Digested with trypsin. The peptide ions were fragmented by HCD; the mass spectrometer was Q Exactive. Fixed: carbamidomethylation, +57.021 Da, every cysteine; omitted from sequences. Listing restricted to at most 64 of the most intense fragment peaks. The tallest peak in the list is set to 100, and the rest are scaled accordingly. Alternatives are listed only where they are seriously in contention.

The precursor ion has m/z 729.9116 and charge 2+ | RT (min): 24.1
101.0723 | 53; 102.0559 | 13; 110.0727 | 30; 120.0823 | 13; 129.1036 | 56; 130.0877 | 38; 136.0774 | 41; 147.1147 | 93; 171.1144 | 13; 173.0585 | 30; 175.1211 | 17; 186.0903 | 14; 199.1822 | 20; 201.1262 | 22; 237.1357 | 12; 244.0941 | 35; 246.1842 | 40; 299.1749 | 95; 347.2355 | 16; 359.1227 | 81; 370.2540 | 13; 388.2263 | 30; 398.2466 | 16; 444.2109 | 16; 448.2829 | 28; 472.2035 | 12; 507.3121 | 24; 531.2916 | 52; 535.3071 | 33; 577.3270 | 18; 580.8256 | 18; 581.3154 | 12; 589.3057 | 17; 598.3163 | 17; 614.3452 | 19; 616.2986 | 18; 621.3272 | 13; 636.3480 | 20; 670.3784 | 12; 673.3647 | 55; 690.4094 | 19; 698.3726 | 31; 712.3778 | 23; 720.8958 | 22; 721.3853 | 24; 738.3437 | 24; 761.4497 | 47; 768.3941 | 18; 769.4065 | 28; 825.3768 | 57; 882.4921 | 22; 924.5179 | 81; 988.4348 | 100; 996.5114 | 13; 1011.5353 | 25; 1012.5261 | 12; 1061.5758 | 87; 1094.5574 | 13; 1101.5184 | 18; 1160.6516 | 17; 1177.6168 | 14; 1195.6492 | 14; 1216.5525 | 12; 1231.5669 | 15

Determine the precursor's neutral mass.
(m/z − 1.00728) × 2 = 1457.809 Da.

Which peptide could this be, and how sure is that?
IGQVHYALETTVK
Probability: 0.99
Lower-ranked matches: none

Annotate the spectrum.
immonium Q 101.0723
immonium E 102.0559
immonium H 110.0727
y1-H2O 129.1036
y1-NH3 130.0877
immonium Y 136.0774
y1 147.1147
b2 171.1144
int GQ 186.0903
int TV 201.1262
int VH 237.1357
y2 246.1842
b3 299.1749
y3 347.2355
b4 398.2466
y4 448.2829
a5 507.3121
y9²⁺ 531.2916
b5 535.3071
y5 577.3270
y10²⁺ 580.8256
b11-H2O²⁺ 598.3163
y11-NH3²⁺ 636.3480
a6 670.3784
y12²⁺ 673.3647
y6 690.4094
b6 698.3726
prec-H2O²⁺ 720.8958
prec-NH3²⁺ 721.3853
y7 761.4497
b7 769.4065
b8 882.4921
y8 924.5179
b9 1011.5353
y9 1061.5758
b10-H2O 1094.5574
y10 1160.6516

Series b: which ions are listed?
b2, b3, b4, b5, b6, b7, b8 and b9.

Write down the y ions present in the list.
y1, y2, y3, y4, y5, y6, y7, y8, y9, y10 and y12.

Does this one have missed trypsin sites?
Missed cleavages: none.